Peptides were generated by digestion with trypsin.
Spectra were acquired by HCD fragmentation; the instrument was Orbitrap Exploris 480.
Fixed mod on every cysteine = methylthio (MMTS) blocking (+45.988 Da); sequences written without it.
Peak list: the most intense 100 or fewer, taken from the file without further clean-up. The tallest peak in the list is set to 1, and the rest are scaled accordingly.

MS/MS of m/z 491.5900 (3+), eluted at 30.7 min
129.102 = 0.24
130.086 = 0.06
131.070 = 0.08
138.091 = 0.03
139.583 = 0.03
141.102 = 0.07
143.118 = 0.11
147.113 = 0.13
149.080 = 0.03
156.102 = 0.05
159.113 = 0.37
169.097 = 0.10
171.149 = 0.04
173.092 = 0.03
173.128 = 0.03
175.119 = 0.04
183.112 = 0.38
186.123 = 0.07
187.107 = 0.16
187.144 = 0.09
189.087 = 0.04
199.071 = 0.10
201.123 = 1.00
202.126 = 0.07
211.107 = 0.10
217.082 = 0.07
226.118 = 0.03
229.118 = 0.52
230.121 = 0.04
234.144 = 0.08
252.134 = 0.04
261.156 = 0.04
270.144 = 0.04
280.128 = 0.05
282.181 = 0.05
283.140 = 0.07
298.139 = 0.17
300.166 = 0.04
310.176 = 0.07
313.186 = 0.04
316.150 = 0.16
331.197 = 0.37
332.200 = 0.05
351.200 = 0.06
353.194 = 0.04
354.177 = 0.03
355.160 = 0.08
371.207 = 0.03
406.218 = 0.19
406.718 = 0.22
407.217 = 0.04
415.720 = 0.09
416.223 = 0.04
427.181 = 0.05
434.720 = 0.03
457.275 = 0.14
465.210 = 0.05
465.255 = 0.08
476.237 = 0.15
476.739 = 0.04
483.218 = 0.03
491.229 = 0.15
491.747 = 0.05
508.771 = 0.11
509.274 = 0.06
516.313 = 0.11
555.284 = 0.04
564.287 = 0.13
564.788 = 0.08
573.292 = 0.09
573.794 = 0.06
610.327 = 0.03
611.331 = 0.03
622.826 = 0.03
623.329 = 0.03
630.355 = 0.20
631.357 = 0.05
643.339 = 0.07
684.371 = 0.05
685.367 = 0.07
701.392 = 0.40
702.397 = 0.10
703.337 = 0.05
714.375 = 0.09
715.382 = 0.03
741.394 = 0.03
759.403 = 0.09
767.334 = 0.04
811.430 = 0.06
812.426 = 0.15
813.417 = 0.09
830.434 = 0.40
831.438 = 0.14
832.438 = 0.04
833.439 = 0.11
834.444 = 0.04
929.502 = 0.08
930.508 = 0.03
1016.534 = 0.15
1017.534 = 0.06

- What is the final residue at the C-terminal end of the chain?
  Residue: lysine (K).

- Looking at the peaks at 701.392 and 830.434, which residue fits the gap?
  Difference 129.042, in line with glutamate (E) (residue mass 129.043).

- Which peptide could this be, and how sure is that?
  EVVESVEANGKPSK (confident)

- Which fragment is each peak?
  201.123 is a2, 229.118 is b2, 701.392 is y7, 830.434 is y8, 331.197 is y3, 159.113 is int(SV-CO), 129.102 is y1-H2O, 406.718 is y8-H2O++, 630.355 is y6, 298.139 is int(VES-H2O), 187.107 is int(SV), 316.150 is int(VES), 1016.534 is y10, 812.426 is y8-H2O, 831.438 is y8 iso1, 147.113 is y1, 564.287 is y11-H2O++, 508.771 is y10++, 516.313 is y5, 211.107 is b2-H2O, 169.097 is int(SV-H2O), 702.397 is y7 iso1, 199.071 is int(ES-H2O), 573.292 is y11++, 415.720 is y8++, 465.255 is y9++, 234.144 is y2, 929.502 is y9, 564.788 is y11-H2O++ iso1, 186.123 is int(GK), 217.082 is int(ES), 202.126 is a2 iso1, 310.176 is b3-H2O, 1017.534 is y10 iso1, 573.794 is y11++ iso1, 130.086 is y1-NH3, 351.200 is y7++, 509.274 is y10++ iso1, 332.200 is y3 iso1, 631.357 is y6 iso1, 684.371 is y7-NH3, 300.166 is int(NGK), 407.217 is y8-H2O++ iso1, 832.438 is y8 iso2, 230.121 is b2 iso1, 416.223 is y8++ iso1, 189.087 is int(ES-CO), 313.186 is y3-H2O, 930.508 is y9 iso1, 623.329 is y12++ iso1, 622.826 is y12++